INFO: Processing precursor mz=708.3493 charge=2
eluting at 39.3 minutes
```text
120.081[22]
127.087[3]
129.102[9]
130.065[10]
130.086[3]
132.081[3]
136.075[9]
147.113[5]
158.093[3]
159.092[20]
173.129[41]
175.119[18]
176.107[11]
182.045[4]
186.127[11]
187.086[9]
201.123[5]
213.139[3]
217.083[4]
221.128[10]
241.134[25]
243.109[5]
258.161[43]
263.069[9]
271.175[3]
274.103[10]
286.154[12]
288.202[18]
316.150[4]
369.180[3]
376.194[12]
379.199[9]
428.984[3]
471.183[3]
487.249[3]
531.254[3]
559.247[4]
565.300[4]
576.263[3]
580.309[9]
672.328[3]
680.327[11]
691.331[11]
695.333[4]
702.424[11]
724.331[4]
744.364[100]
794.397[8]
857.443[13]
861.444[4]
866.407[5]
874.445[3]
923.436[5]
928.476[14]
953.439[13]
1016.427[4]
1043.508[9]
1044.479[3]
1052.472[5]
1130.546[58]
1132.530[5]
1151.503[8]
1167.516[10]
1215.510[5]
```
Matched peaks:
744.364	y8
1130.546	y12
258.161	a2
159.092	immonium W
175.119	y1
928.476	y10
857.443	y9
286.154	b2
376.194	y4
274.103	SDA internal
1043.508	y11
559.247	b5
576.263	y6
531.254	a5
158.093	y1-17
672.328	b6
Proposed peptides:
- WVSDALPAAEGGSR, probability 0.99
Calculated mass: 1414.6841 Da | Mass error: -0.0 ppm | Intensity explained: 46% | Protein: Chromodomain-helicase-DNA-binding protein 1-like (CHD1L, Q86WJ1) | Species: Homo sapiens

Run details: The origin of the sample is Homo sapiens. How were the ions fragmented? By HCD.